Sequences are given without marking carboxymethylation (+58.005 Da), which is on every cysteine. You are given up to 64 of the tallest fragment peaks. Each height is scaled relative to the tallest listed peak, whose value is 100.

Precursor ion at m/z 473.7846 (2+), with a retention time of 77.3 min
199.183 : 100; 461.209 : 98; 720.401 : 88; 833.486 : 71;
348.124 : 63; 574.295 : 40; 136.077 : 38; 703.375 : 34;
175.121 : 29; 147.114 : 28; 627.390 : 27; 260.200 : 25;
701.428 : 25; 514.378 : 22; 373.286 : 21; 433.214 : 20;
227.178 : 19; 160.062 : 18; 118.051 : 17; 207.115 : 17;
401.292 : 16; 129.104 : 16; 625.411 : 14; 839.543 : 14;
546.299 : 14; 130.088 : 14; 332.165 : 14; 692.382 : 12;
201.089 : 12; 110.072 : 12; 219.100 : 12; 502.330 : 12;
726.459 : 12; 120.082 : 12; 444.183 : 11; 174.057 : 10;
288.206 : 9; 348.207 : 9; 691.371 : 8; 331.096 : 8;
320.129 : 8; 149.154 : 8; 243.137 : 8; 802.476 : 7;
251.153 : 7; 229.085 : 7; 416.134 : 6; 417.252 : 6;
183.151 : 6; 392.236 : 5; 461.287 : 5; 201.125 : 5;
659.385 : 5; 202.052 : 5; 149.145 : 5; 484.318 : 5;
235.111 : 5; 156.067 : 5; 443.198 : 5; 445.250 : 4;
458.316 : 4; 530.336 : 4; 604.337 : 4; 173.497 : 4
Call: IIW[Dioxidation]ELIK
How sure: strong
Monoisotopic mass: 945.5535 Da | Error: +1.2 ppm | Bonds covered: 6 of 6 | Precursor neutral mass: 945.555 Da | Order not fixed by the main ion series: none
Assignments: 199.183 = a2 | 461.209 = internal IW[Dioxidation]E | 720.401 = y5 | 833.486 = y6 | 574.295 = b4 | 703.375 = y5-NH3 | 147.114 = y1 | 260.200 = y2 | 373.286 = y3 | 227.178 = b2 | 129.104 = y1-H2O | 546.299 = a4 | 130.088 = y1-NH3 | 502.330 = y4 | 417.252 = a3 | 484.318 = y4-H2O | 443.198 = internal IW[Dioxidation]E-H2O | 445.250 = b3

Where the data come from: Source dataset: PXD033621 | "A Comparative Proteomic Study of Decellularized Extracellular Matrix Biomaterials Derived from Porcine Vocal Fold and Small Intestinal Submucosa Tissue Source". The sample derives from Sus scrofa. Sample details: material: small intestinal submucosa; treatment: decellularized (commercial). The protease here was trypsin. MS used: Orbitrap Fusion.